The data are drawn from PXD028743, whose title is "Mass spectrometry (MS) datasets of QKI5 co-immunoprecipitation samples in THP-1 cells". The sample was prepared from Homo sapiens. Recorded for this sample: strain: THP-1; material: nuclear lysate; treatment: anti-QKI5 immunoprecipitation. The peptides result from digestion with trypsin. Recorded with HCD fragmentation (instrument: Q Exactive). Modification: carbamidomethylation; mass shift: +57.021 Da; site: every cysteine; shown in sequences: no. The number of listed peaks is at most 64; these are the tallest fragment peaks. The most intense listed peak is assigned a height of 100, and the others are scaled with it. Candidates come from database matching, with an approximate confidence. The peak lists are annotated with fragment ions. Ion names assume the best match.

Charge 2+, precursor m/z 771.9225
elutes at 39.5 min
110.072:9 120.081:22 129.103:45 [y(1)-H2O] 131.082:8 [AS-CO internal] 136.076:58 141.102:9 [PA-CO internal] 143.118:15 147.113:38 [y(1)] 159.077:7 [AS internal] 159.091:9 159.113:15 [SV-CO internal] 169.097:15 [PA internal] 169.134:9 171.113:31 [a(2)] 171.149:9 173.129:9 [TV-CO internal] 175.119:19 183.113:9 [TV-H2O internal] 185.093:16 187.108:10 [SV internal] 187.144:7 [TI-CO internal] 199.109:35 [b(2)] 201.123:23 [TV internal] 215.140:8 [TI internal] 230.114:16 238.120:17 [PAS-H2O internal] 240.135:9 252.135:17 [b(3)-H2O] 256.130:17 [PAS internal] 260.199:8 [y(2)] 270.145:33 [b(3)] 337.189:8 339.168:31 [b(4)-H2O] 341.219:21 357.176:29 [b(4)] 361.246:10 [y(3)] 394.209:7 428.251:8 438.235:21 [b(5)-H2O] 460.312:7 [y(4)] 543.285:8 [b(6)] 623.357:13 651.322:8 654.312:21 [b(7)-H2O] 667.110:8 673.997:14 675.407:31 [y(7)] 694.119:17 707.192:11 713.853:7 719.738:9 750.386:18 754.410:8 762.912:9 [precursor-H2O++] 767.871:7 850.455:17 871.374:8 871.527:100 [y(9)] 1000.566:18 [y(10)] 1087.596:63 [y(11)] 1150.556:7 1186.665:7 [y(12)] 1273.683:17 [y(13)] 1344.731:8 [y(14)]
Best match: TPASVSEPVGGTVTIK
Estimated confidence: secure, 99%
Other candidates: n/a
Molecular formula: C67H115N17O24
Calculated mass: 1541.8301 Da
Precursor mass error: +0.2 ppm
Explained intensity: 66%
Specificity: one end was not made by the enzyme
Order not shown by the fragments: T1-P2, P8-V9, G10-T12